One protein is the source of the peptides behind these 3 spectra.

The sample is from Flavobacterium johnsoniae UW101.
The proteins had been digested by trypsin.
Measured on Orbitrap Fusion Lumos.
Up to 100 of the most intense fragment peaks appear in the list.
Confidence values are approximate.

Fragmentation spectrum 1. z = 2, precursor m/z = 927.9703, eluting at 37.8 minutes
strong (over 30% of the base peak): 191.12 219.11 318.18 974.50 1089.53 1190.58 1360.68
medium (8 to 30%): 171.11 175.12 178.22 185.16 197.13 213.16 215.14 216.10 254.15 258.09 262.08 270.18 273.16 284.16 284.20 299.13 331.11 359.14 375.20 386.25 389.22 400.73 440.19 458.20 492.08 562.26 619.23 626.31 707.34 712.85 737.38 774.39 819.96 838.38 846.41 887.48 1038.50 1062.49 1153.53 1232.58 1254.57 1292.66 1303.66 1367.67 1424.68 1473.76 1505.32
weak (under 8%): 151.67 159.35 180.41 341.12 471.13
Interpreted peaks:
- 707.34: y5+
- 838.38: y6+ +M
- 1038.50: y8+ +SL
- 1153.53: y9+ +D
- 1254.57: y10+ +T
- 1367.67: y11+ +L
- 1424.68: y12+ +G
- 712.85: y12++
- 219.11: b2+ +FA
- 318.18: b3+ +V
- 386.25: y3-CH4SO+
- 562.26: y4-NH3+
- 774.39: y6-CH4SO+
- 887.48: y7-CH4SO+
- 974.50: y8-CH4SO+
- 1089.53: y9-CH4SO+
- 1190.58: y10-CH4SO+
- 1303.66: y11-CH4SO+
- 1360.68: y12-CH4SO+
- 1473.76: y13-CH4SO+
- 846.41: b15-NH3++
- 191.12: a2+
- 270.18: int VLG
- 284.20: int AVL
ID: FAVLGLTDSLMQEM(+15.99)RK
Posterior probability: 90%
Other candidates: FAVLGLTDSLM(+15.99)QEMRK (confidence 5%)
The peaks do not settle the modification site.

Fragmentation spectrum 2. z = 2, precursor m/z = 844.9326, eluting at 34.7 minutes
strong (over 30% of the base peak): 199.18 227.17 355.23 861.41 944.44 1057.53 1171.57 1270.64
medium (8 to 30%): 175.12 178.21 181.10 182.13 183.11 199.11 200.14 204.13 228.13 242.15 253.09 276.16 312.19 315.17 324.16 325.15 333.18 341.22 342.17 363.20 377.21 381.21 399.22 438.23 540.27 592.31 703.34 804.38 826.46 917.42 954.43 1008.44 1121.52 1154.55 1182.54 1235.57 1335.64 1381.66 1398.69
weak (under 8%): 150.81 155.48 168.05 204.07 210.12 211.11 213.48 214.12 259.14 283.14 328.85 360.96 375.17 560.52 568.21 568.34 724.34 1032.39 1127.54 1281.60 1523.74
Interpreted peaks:
- 175.12: y1+ +R
- 276.16: y2+ +T
- 377.21: y3+ +T
- 540.27: y4+ +Y
- 703.34: y5+ +Y
- 804.38: y6+ +T
- 861.41: y7+ +G
- 1008.44: y8+ +M(+15.99)
- 1121.52: y9+ +L
- 1235.57: y10+ +N
- 227.17: b2+ +II
- 355.23: b3+ +Q
- 568.34: b5+ +VN
- 259.14: y2-NH3+
- 944.44: y8-CH4SO+
- 1057.53: y9-CH4SO+
- 1171.57: y10-CH4SO+
- 1270.64: y11-CH4SO+
- 1398.69: y12-CH4SO+
- 199.18: a2+
- 341.22: int IQV
- 342.17: int QVN
- 375.17: int NLM(+15.99)
ID: IIQVNLM(+15.99)GTYYTTR
Posterior probability: 99%
Other candidates: none

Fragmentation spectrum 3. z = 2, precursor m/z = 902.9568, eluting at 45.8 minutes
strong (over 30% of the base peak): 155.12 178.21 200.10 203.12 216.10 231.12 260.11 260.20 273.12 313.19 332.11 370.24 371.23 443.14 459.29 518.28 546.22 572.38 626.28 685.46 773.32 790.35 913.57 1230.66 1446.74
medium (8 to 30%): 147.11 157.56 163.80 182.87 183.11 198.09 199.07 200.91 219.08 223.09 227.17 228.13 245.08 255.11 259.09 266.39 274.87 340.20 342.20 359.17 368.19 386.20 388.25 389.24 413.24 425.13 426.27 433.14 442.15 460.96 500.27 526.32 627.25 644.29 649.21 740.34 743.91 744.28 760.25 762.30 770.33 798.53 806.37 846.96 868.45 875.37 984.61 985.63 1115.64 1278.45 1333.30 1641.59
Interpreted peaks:
- 147.11: y1+ +K
- 260.20: y2+ +L
- 388.25: y3+ +Q
- 459.29: y4+ +A
- 572.38: y5+ +I
- 685.46: y6+ +I
- 798.53: y7+ +L
- 913.57: y8+ +D
- 984.61: y9+ +A
- 1115.64: y10+ +M
- 1230.66: y11+ +D
- 1446.74: y13+ +SE
- 231.12: b2+ +VM
- 359.17: b3+ +Q
- 370.24: y3-H2O+
- 371.23: y3-NH3+
- 203.12: a2+
- 313.19: int IAQ
- 332.11: int SED
- 342.20: int DLI
- 413.24: int ADLI
- 426.27: int IIAQ
- 433.14: int DMAD
ID: VMQSEDMADLIIAQLK
Posterior probability: 99%
Other candidates: none

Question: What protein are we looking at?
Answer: Short-chain dehydrogenase/reductase SDR (Fjoh_5037, A5F9T3).

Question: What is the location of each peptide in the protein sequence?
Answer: IIQVNLMGTYYTTR (110-123), FAVLGLTDSLMQEMRK (160-175), VMQSEDMADLIIAQLK (206-221).

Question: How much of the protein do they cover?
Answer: A total of 46 of 238 residues (19%).